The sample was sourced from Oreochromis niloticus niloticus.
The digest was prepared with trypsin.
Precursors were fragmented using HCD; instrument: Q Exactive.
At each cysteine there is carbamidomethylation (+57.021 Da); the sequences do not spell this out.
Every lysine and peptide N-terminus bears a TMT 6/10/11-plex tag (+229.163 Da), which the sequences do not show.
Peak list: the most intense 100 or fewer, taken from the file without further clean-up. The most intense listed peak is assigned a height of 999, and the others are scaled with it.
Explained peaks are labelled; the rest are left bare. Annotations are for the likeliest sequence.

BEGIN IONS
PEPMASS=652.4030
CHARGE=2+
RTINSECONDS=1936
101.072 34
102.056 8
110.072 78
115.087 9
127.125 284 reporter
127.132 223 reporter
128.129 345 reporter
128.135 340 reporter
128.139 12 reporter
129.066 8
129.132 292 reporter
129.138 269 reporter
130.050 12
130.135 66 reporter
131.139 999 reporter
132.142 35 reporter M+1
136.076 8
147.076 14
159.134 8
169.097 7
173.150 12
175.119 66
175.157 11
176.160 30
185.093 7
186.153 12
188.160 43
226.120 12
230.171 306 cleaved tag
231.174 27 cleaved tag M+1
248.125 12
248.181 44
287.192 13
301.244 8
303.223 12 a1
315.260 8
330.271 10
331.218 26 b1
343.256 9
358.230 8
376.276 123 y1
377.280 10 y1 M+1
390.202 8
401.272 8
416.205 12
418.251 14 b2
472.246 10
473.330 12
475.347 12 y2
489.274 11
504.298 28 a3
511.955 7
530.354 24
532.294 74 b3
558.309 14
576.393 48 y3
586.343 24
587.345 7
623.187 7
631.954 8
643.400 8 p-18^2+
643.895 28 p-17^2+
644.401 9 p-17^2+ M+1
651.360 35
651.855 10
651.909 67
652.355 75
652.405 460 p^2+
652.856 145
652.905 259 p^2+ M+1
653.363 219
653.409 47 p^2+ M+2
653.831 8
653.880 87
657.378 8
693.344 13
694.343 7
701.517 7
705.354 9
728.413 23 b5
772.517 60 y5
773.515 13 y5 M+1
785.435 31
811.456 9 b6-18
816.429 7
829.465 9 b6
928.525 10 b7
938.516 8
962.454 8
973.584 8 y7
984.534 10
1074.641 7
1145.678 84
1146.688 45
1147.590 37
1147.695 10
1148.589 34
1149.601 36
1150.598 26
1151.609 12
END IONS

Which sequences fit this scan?
  TSNPVTVK (high, 98%)

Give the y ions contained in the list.
y1, y2, y3, y5 and y7.

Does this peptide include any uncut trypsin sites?
The peptide contains none.